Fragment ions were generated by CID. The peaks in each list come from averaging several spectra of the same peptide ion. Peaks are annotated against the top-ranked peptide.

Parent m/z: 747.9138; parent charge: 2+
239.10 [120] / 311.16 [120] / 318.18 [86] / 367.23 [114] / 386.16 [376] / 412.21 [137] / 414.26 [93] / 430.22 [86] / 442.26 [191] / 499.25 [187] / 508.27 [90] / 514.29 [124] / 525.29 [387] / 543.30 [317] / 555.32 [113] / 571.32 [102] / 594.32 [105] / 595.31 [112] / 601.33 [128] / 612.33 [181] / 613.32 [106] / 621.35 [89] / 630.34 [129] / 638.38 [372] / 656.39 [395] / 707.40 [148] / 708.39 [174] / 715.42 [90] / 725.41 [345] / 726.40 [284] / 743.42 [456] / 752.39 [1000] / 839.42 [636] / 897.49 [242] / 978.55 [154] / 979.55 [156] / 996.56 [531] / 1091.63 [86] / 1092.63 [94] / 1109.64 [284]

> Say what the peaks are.
239.10 y2
386.16 y3
499.25 y4
752.39 y7
839.42 y8
442.26 b4
543.30 b5
656.39 b6
743.42 b7
897.49 b9
996.56 b10
1109.64 b11
311.16 b3-H2O
525.29 b5-H2O
638.38 b6-H2O
725.41 b7-H2O
978.55 b10-H2O
1091.63 b11-H2O
414.26 a4
715.42 a7
318.18 int(IFG)
367.23 int(PGVI)
430.22 int(TNLT)
514.29 int(PGVIF)
571.32 int(PGVIFG)
726.40 b7-H2O isotope
979.55 b10-H2O isotope
1092.63 b11-H2O isotope

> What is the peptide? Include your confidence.
  ITNLTLSPGVIFGY (prob. 99%)

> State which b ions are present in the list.
b4, b5, b6, b7, b9, b10 and b11.

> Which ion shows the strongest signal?
The peak at m/z 752.39 is y7: the last 7 residues (PGVIFGY), charge 1+.

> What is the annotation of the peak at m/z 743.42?
Peak at m/z 743.42, assigned b7: the first 7 residues (ITNLTLS), charge 1+.